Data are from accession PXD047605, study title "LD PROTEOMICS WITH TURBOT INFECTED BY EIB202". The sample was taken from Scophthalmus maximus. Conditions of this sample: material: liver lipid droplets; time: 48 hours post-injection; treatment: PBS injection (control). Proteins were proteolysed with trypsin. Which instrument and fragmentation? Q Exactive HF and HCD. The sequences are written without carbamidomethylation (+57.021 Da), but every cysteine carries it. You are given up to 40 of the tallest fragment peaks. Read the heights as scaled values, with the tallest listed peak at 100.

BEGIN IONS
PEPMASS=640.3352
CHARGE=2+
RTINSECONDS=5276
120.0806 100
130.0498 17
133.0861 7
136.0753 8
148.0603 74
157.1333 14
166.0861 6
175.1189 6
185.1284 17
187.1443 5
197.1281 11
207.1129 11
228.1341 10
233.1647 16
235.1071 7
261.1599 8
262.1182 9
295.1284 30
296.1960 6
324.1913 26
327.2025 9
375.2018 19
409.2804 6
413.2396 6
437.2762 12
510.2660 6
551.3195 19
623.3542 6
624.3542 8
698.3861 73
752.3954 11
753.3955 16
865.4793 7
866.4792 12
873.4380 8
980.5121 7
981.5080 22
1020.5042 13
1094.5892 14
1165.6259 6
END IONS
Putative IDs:
  (pyro)-QIVLNFLSSFE	0.99
Mods: cyclisation to pyroglutamate on the N-terminus
Elemental formula: C61H90N12O18
Monoisotopic mass: 1278.6496 Da
Bond coverage: 6 of 10
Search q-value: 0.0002
Measured neutral mass: 1278.656 Da
Fragment annotation:
148.0603	y1
295.1284	y2
324.1913	b3
437.2762	b4
551.3195	b5
698.3861	b6
130.0498	y1-H2O
207.1129	b2-H2O
197.1281	a2
296.1960	a3
409.2804	a4
228.1341	int. LN
233.1647	int. FL-CO
235.1071	int. SF
261.1599	int. FL
262.1182	int. NF
327.2025	int. VLN
375.2018	int. LNF
120.0806	immonium F
Probable second peptide in the scan: LALDLEIATYR (2+, m/z 639.36): y1 175.1189, b2 185.1284, b4 413.2396, y4 510.2660, y5 623.3542, y6 752.3954, y7 865.4793